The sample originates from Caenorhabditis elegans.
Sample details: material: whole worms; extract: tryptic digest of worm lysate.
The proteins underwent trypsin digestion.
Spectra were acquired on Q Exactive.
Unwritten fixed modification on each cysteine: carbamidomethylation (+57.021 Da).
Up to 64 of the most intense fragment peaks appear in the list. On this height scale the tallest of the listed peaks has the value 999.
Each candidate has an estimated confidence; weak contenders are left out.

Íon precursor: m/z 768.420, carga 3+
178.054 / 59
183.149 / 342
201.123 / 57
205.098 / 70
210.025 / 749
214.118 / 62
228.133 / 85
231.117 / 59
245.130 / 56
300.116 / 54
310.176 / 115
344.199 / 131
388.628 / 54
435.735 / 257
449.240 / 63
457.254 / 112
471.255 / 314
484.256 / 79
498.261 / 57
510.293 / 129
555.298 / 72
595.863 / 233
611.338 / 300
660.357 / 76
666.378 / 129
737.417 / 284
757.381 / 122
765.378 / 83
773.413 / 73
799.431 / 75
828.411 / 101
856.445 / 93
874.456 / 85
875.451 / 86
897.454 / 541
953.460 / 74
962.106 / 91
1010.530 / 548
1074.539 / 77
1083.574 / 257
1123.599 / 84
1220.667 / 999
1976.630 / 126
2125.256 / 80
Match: INKDTNLAAAAPILCAGVTVYK (prob. 0.99)
Modified residues: only the fixed ones; Chemical formula: C102H171N27O31S; Calculated mass: 2302.2355 Da; Matched intensity: 55%; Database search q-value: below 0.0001; Protein: Alcohol dehydrogenase 1 (adh-1, Q17334); Species: Caenorhabditis elegans; Precursor neutral mass: 2302.238 Da
What each peak is: {"int. VT": 201.123, "int. AAA": 214.118, "b2": 228.133, "y2": 310.176, "b8^2": 435.735, "b4": 471.255, "int. PILC": 484.256, "b10-NH3^2": 498.261, "y4": 510.293, "int. PILCA": 555.298, "y6": 666.378, "y7": 737.417, "b7": 799.431, "y8": 897.454, "y9": 1010.530, "b11": 1083.574, "y10": 1123.599, "y11": 1220.667}